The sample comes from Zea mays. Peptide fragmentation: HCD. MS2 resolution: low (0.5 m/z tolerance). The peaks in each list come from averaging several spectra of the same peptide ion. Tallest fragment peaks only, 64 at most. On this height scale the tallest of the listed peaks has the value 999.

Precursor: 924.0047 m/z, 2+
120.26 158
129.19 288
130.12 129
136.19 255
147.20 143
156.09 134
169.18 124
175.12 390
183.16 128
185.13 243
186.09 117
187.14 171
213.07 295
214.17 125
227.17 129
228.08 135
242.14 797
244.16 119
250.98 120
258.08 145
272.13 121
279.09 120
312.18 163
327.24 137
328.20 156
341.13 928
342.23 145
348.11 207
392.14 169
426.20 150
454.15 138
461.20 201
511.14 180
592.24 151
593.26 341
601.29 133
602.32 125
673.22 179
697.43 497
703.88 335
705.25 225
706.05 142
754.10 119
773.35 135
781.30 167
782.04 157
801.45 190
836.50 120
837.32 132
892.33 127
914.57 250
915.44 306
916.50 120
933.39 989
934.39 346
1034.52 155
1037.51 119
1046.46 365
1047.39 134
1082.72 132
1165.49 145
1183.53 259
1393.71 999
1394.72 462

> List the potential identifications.
IQVIPLHLPAGDTSTER - secure, 99%

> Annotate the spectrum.
- 1393.71: y13
- 933.39: y9
- 341.13: b3
- 242.14: b2
- 697.43: y13++
- 1394.72: y13 M+1
- 175.12: y1
- 1046.46: y10
- 934.39: y9 M+1
- 593.26: y5
- 915.44: prec-H2O++
- 1183.53: y11
- 914.57: b8
- 801.45: b7
- 592.24: y11++
- 426.20: a4
- 1165.49: y11-H2O
- 454.15: b4
- 1047.39: y10 M+1
- 1082.72: b10
- 754.10: y14++

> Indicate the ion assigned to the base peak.
You are looking at y13 at m/z 1393.71, which corresponds to the last 13 residues (PLHLPAGDTSTER), charge 1+.

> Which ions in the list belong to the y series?
y1, y5, y9, y10, y11, y13 and y14.